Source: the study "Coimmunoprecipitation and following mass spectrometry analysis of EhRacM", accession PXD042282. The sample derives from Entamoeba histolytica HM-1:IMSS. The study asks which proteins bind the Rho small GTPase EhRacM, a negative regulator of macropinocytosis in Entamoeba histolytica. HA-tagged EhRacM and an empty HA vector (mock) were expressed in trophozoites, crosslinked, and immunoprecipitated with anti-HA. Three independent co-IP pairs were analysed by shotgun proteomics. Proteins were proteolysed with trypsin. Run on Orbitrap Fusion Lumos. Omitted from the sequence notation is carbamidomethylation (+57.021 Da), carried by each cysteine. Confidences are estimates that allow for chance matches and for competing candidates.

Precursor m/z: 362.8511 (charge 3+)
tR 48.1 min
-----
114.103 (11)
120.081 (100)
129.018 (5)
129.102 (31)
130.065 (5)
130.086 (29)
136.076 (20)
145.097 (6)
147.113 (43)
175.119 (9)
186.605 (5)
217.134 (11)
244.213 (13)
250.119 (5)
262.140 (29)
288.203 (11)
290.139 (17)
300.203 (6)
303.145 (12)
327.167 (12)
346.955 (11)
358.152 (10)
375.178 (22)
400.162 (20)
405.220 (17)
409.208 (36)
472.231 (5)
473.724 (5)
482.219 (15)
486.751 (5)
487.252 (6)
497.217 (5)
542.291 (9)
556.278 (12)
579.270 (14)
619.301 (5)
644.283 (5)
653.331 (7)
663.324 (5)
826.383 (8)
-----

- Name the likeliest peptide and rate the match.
  NYRPFFDK (prob. 99%)

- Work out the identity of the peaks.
  120.081 (immonium F); 147.113 (y1); 409.208 (y3); 129.102 (y1-H2O); 130.086 (y1-NH3); 262.140 (y2); 136.076 (immonium Y); 405.220 (y6++); 556.278 (y4); 327.167 (y5++); 653.331 (y5); 487.252 (y7++ iso1); 250.119 (a2); 486.751 (y7++)

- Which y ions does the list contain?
  y1, y2, y3, y4, y5, y6 and y7.

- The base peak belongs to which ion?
  m/z 120.081 is labelled immonium F, which refers to the immonium ion of phenylalanine.

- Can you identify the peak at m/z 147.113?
  The m/z 147.113 peak is y1, meaning the last residue (K), charge 1+.

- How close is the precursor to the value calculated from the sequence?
  With a calculated m/z of 362.8504, the error comes to +1.9 ppm.